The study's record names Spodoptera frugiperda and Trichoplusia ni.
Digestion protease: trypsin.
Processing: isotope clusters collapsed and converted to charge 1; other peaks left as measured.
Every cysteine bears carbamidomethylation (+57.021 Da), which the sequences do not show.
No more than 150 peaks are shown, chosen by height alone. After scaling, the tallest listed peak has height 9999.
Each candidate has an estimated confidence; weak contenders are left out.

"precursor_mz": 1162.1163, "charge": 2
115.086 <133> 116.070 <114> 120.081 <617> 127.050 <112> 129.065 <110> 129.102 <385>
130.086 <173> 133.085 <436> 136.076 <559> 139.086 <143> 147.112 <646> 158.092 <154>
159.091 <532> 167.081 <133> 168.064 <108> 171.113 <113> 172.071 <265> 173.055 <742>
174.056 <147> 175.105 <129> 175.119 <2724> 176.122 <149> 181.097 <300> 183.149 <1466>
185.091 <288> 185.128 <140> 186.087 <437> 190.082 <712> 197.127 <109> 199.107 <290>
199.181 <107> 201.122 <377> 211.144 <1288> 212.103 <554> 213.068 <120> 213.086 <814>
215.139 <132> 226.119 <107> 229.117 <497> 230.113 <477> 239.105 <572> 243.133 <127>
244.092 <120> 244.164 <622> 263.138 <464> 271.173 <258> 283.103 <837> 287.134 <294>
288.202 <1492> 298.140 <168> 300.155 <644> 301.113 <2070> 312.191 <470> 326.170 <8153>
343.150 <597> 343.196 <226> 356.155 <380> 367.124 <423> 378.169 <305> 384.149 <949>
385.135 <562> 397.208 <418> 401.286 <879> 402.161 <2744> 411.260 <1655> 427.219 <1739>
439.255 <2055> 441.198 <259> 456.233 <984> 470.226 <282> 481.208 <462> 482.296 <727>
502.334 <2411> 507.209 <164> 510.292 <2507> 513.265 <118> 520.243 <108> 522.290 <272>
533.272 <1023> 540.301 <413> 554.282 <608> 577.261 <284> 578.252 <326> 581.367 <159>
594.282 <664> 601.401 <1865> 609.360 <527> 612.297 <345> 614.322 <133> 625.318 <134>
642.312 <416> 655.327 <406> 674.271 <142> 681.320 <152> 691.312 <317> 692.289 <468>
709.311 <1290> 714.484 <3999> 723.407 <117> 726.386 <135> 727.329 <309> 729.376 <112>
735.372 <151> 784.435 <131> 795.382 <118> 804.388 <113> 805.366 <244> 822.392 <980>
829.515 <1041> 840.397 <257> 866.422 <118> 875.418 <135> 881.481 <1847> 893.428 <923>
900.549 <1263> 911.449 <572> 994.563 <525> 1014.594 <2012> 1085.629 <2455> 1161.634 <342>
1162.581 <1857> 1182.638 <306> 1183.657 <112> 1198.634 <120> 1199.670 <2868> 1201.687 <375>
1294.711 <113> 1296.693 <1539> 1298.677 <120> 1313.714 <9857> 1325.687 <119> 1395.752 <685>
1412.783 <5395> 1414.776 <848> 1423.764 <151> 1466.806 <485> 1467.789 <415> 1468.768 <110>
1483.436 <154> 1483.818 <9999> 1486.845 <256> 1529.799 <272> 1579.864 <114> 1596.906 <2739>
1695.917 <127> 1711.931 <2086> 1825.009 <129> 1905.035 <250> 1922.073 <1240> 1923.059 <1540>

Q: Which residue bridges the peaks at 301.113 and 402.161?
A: Subtraction gives 101.048, which matches the residue mass of threonine (T) (101.048).

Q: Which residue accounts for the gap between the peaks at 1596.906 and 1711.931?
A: Delta = 115.025; match: aspartate (D) (residue mass 115.027).

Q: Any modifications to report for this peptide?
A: No, there is none to report.

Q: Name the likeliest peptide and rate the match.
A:
- DGQTPLDIAVNNANADIVTLLR (confidence 0.99)

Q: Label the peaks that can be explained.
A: y14 1483.818; y12 1313.714; internal PLD 326.170; y13 1412.783; y6 714.484; y11 1199.670; b4 402.161; y15 1596.906; y1 175.119; internal PLDIA 510.292; y10 1085.629; y4 502.334; y16 1711.931; b3 301.113; internal PLDI 439.255; y9 1014.594; y5 601.401; internal TPLD 427.219; y12-NH3 1296.693; y2 288.202; internal PL-CO 183.149; b7-H2O 709.311; internal PL 211.144; y8 900.549; y18 1922.073; y7 829.515; b8-H2O 822.392; b4-H2O 384.149; b9-H2O 893.428; y3 401.286; b3-H2O 283.103; b2 173.055; y13-NH3 1395.752; b6-H2O 594.282; internal DIA 300.155; b9 911.449; b4-NH3 385.135; internal QT-H2O 212.103; internal PLDIAV 609.360; internal LD 229.117; y14-NH3 1466.806; internal QT 230.113; internal TPL 312.191; b5-H2O 481.208; internal GQ 186.087; internal VT 201.122; b6 612.297; b7 727.329; y11-NH3 1182.638; internal TP-H2O 181.097; internal GQT 287.134; internal TP 199.107; y2-NH3 271.173; y18-NH3 1905.035; y1-NH3 158.092; y1 13C 176.122; internal IA 185.128; internal TL 215.139; y17 1825.009; y15-NH3 1579.864; internal AV 171.113; internal TL-H2O 197.127

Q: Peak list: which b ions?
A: b2, b3, b4, b6, b7 and b9.

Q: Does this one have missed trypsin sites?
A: No, none.